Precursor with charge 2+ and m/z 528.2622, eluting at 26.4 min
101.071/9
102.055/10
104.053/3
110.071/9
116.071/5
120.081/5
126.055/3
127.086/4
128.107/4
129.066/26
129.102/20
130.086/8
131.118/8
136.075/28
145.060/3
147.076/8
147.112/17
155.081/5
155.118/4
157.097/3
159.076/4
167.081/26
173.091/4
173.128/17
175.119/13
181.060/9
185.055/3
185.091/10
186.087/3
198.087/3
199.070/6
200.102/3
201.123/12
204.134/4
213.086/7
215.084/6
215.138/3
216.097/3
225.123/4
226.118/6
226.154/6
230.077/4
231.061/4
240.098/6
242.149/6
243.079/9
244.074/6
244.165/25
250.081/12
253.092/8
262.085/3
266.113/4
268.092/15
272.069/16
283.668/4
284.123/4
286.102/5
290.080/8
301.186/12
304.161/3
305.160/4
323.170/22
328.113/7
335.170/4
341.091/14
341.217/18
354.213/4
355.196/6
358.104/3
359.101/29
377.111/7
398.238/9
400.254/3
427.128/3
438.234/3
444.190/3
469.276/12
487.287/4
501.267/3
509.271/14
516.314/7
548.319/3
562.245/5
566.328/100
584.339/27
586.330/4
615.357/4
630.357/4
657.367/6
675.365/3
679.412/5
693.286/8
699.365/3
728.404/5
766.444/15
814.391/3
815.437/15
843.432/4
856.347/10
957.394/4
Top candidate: EC[Carbamidomethyl]SLPPQPK
Estimated probability: 99%
Elemental formula: C45H74N12O15S; Explained intensity: 36%; From protein: Protein lin-28 homolog B (LIN28B, Q6ZN17); Protein positions: 141-149; Organism: Homo sapiens; Precursor neutral mass: 1054.510 Da; Order not shown by the fragments: E1-C2, P6-Q7
Peak labels:
Imm-Q: 101.071
a_1: 102.055
y_1-H2O: 129.102
y_1-NH3: 130.086
y_1: 147.112
y_2-H2O: 226.154
y_2: 244.165
a_2: 262.085
b_2-H2O: 272.069
y_5^2: 283.668
b_2: 290.080
int(PPQ): 323.170
y_3-H2O: 354.213
y_3-NH3: 355.196
b_3-H2O: 359.101
b_3: 377.111
y_4: 469.276
y_5: 566.328
y_6: 679.412
y_7: 766.444

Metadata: The sample originates from Homo sapiens. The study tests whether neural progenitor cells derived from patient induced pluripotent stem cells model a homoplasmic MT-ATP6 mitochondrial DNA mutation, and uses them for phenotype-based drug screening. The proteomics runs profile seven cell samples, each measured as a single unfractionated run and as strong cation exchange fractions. Sample details: method: strong cation exchange fractionation; extract: strong cation exchange peptide fraction; fraction: SCX fraction 2. Digest: trypsin. Fragmented using HCD.